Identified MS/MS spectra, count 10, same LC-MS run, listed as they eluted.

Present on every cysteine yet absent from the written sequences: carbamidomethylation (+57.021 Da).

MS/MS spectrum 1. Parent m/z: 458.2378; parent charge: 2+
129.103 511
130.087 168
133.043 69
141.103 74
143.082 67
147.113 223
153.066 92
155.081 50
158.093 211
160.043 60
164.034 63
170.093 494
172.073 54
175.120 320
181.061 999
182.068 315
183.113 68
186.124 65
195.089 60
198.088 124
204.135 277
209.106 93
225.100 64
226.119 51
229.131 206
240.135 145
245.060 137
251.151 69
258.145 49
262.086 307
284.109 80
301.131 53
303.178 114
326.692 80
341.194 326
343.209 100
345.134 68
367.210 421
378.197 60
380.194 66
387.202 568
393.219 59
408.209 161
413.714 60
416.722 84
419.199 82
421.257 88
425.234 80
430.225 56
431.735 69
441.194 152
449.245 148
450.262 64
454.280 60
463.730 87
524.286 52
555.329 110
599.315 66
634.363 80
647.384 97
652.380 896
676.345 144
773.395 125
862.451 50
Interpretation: AAPGYHTAK 90%
Calculated mass: 914.4610 Da | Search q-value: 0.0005
Peaks accounted for: 147.113 = y1 +K; 676.345 = y6; 773.395 = y7 +P; 387.202 = y7 2+; 143.082 = b2 +AA; 240.135 = b3 +P; 129.103 = y1-H2O; 130.087 = y1-NH3; 378.197 = y7-H2O 2+; 413.714 = y8-H2O 2+
Probable co-eluting peptide: NM(+15.99)PTIHGK, 2+, precursor 457.23. Ions: 204.135 = y2; 262.086 = b2; 341.194 = y3; 454.280 = y4; 555.329 = y5; 652.380 = y6

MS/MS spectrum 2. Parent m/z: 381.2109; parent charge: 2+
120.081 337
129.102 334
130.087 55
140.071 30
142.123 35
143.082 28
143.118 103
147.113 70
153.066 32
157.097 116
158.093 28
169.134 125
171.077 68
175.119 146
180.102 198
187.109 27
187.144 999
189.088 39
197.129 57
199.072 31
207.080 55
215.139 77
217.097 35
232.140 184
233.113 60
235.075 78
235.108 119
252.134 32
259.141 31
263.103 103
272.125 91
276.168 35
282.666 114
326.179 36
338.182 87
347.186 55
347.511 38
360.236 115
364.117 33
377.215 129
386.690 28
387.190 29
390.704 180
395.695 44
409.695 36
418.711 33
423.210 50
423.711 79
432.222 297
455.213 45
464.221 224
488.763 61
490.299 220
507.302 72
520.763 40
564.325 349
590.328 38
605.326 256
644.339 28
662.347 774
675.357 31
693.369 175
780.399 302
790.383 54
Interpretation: VGDLTTR 99%
Calculated mass: 760.4079 Da | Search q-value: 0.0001
Peaks accounted for: 175.119 = y1 +R; 276.168 = y2 +T; 377.215 = y3 +T; 490.299 = y4 +L; 605.326 = y5 +D; 662.347 = y6 +G; 157.097 = b2 +VG; 272.125 = b3 +D; 158.093 = y1-NH3; 259.141 = y2-NH3; 644.339 = y6-H2O; 129.102 = a2; 387.190 = int. GDLT
Probable co-eluting peptide: TLM(+15.99)SEGFKGR, 3+, precursor 381.19. Ions: 215.139 = b2; 232.140 = y2; 360.236 = y3; 507.302 = y4; 564.325 = y5; 693.369 = y6; 780.399 = y7

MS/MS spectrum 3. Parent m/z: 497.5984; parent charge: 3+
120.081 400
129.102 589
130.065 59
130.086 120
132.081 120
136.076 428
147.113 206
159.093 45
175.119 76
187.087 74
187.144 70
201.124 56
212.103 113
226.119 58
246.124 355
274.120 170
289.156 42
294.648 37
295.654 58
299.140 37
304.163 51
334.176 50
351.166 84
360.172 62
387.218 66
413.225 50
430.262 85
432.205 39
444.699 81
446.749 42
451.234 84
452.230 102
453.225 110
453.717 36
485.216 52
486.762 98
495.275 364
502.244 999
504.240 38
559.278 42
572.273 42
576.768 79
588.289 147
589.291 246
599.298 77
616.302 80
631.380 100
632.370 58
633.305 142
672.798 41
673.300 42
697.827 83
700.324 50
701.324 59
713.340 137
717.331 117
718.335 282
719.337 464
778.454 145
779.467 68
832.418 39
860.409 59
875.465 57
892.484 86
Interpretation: RVMDPNFKENLK 99%
Calculated mass: 1489.7711 Da | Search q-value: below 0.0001
Peaks accounted for: 147.113 = y1 +K; 631.380 = y5; 778.454 = y6 +F; 892.484 = y7 +N; 446.749 = y7 2+; 495.275 = y8 2+ +P; 387.218 = b3 +RVM; 502.244 = b4 +D; 599.298 = b5 +P; 713.340 = b6 +N; 860.409 = b7 +F; 559.278 = b9 2+ +KE; 616.302 = b10 2+ +N; 129.102 = y1-H2O; 130.086 = y1-NH3; 875.465 = y7-NH3; 486.762 = y8-NH3 2+; 120.081 = b2-NH3 2+; 485.216 = b4-NH3; 832.418 = a7

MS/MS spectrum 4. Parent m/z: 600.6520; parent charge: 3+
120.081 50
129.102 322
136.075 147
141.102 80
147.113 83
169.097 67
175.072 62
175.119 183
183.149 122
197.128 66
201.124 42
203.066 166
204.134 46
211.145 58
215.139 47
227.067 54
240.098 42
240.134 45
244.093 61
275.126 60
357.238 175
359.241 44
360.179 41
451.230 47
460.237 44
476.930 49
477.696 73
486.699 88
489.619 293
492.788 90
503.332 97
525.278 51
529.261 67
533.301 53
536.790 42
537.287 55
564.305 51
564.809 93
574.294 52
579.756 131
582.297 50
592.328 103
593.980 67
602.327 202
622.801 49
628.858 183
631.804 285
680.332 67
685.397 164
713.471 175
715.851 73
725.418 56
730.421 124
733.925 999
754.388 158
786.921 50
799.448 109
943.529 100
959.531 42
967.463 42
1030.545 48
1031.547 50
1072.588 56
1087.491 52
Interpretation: SDMPITNRGDPIKVTR 90%
Calculated mass: 1798.9360 Da | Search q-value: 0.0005
Peaks accounted for: 175.119 = y1 +R; 503.332 = y4 +KVT; 713.471 = y6 +PI; 357.238 = y6 2+; 628.858 = y11 2+; 685.397 = y12 2+ +I; 733.925 = y13 2+ +P; 489.619 = y13 3+; 799.448 = y14 2+ +M; 533.301 = y14 3+; 203.066 = b2 +SD; 1087.491 = b10; 725.418 = y13-NH3 2+; 754.388 = b14-NH3 2+; 175.072 = a2

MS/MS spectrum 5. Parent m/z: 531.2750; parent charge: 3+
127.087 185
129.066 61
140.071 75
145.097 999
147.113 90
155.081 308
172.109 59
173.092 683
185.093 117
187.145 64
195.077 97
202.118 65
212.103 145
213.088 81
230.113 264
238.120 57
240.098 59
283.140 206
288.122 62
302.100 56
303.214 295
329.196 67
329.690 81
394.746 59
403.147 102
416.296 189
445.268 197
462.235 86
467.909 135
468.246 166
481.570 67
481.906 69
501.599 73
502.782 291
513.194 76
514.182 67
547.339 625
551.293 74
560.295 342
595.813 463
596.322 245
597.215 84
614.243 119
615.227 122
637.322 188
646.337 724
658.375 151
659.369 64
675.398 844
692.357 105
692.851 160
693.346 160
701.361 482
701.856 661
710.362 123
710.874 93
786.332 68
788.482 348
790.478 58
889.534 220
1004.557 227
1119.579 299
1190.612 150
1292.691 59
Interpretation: ATQTADDTLQMIRK 99%
Calculated mass: 1590.8036 Da | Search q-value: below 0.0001
Peaks accounted for: 147.113 = y1 +K; 303.214 = y2 +R; 416.296 = y3 +I; 547.339 = y4 +M; 675.398 = y5 +Q; 788.482 = y6 +L; 394.746 = y6 2+; 889.534 = y7 +T; 445.268 = y7 2+; 1004.557 = y8 +D; 502.782 = y8 2+; 1119.579 = y9 +D; 560.295 = y9 2+; 1190.612 = y10 +A; 595.813 = y10 2+; 646.337 = y11 2+ +T; 710.362 = y12 2+ +Q; 173.092 = b2 +AT; 658.375 = y5-NH3; 329.690 = y5-NH3 2+; 551.293 = y9-H2O 2+; 701.361 = y12-H2O 2+; 701.856 = y12-NH3 2+; 155.081 = b2-H2O; 283.140 = b3-H2O; 786.332 = b8-H2O; 145.097 = a2; 202.118 = int. TQ-CO; 212.103 = int. TQ-H2O; 230.113 = int. TQ; 302.100 = int. ADD; 403.147 = int. TADD

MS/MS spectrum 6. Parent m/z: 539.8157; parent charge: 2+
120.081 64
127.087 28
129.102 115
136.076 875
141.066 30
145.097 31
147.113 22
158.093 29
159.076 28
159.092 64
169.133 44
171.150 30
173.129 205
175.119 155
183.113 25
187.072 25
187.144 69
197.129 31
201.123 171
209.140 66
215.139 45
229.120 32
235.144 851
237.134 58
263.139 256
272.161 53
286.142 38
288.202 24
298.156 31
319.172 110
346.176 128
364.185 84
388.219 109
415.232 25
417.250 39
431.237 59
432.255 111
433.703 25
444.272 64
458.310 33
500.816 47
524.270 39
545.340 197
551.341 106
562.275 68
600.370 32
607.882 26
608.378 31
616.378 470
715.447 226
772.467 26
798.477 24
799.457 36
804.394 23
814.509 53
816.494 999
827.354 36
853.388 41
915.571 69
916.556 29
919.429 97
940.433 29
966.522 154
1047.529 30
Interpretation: YVTVALLGSR 99%
Calculated mass: 1077.6182 Da | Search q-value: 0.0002
Peaks accounted for: 175.119 = y1 +R; 319.172 = y3 +GS; 432.255 = y4 +L; 545.340 = y5 +L; 616.378 = y6 +A; 715.447 = y7 +V; 816.494 = y8 +T; 915.571 = y9 +V; 263.139 = b2 +YV; 364.185 = b3 +T; 158.093 = y1-NH3; 415.232 = y4-NH3; 798.477 = y8-H2O; 346.176 = b3-H2O; 235.144 = a2; 173.129 = int. VT-CO; 183.113 = int. VT-H2O; 201.123 = int. VT; 272.161 = int. TVA; 136.076 = Y immonium
Probable co-eluting peptide: ADVVWKDEIMNAAR, 3+, precursor 539.94. Ions: 187.072 = b2; 286.142 = b3; 431.237 = y4; 562.275 = y5; 919.429 = y8; 1047.529 = y9

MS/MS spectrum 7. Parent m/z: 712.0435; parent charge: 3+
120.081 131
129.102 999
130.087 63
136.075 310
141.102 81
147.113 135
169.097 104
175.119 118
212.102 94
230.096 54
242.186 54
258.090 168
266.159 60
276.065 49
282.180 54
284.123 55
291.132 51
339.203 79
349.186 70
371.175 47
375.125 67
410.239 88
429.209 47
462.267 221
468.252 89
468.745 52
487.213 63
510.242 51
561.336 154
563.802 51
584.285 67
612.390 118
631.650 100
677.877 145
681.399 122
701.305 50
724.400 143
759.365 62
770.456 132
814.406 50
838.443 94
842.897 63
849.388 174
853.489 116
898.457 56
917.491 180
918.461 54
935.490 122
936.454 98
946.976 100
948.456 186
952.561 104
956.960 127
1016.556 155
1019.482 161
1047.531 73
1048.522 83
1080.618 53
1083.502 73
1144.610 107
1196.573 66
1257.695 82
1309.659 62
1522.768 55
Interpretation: IKPCIGGVILFHETMYQK 90%
Calculated mass: 2133.1115 Da | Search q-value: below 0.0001
Peaks accounted for: 147.113 = y1 +K; 1083.502 = y8; 1196.573 = y9 +L; 1309.659 = y10 +I; 1522.768 = y13 +GGV; 898.457 = y15 2+ +CI; 946.976 = y16 2+ +P; 631.650 = y16 3+; 242.186 = b2 +IK; 129.102 = y1-H2O; 130.087 = y1-NH3; 724.400 = b13-NH3 2+; 120.081 = F immonium; 136.075 = Y immonium

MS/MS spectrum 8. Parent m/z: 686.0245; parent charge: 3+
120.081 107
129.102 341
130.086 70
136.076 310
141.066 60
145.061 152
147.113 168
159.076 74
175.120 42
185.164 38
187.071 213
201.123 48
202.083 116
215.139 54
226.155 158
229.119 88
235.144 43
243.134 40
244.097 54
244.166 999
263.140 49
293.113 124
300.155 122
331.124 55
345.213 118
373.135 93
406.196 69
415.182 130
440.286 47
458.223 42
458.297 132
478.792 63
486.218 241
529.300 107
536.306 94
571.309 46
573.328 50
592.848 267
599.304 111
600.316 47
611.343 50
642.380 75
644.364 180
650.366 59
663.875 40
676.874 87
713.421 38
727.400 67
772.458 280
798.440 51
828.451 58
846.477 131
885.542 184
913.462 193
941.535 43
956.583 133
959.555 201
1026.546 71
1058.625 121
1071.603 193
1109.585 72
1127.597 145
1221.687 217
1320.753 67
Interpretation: SGGEYELVYVLNQDTIKK 99%
Calculated mass: 2055.0524 Da | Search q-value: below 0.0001
Peaks accounted for: 147.113 = y1 +K; 846.477 = y7; 959.555 = y8 +L; 1058.625 = y9 +V; 1221.687 = y10 +Y; 611.343 = y10 2+; 1320.753 = y11 +V; 145.061 = b2 +SG; 202.083 = b3 +G; 331.124 = b4 +E; 129.102 = y1-H2O; 130.086 = y1-NH3; 828.451 = y7-H2O; 941.535 = y8-H2O; 406.196 = int. YEL; 458.223 = int. QDTI; 136.076 = Y immonium

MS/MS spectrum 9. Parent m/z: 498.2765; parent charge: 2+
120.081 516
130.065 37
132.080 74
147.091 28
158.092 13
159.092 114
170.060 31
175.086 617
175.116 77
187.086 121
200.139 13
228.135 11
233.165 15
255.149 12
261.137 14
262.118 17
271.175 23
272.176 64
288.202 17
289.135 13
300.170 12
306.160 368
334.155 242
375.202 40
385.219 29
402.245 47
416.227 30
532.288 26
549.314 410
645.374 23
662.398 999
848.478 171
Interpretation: FWIFNLR 99%
Calculated mass: 994.5389 Da | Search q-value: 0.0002
Peaks accounted for: 288.202 = y2 +LR; 402.245 = y3 +N; 549.314 = y4 +F; 662.398 = y5 +I; 848.478 = y6 +W; 334.155 = b2 +FW; 158.092 = y1-NH3; 271.175 = y2-NH3; 385.219 = y3-NH3; 532.288 = y4-NH3; 645.374 = y5-NH3; 416.227 = y6-NH3 2+; 306.160 = a2; 200.139 = int. NL-CO; 228.135 = int. NL; 262.118 = int. FN; 272.176 = int. WI-CO; 300.170 = int. WI; 375.202 = int. IFN; 120.081 = F immonium; 159.092 = W immonium

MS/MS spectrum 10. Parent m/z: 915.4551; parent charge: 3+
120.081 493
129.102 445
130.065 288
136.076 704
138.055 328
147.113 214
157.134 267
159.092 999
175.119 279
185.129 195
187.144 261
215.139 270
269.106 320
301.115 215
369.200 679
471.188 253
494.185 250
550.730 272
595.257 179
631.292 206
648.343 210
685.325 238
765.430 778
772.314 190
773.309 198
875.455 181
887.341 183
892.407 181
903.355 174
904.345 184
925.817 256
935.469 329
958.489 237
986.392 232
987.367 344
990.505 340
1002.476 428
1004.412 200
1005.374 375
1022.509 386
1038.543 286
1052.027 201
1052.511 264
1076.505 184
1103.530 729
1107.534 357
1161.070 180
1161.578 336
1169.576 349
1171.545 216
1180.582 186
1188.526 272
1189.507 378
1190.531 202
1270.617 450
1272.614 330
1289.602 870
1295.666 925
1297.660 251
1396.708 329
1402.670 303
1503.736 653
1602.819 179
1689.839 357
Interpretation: SNM(+15.99)ELSLTPSIATLTFSGDTDSSILK 90%
Calculated mass: 2743.3474 Da | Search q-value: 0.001
Peaks accounted for: 147.113 = y1 +K; 187.144 = y3 2+ +IL; 935.469 = y9; 1022.509 = y10 +S; 1169.576 = y11 +F; 1270.617 = y12 +T; 892.407 = b8; 1076.505 = b10 +PS; 129.102 = y1-H2O; 1297.660 = b13-CH4SO; 120.081 = F immonium

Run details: The sample is from Dicentrarchus labrax. Sample details: material: blood serum. Protein digestion was performed with trypsin. Instrument for these spectra: Orbitrap Exploris 480.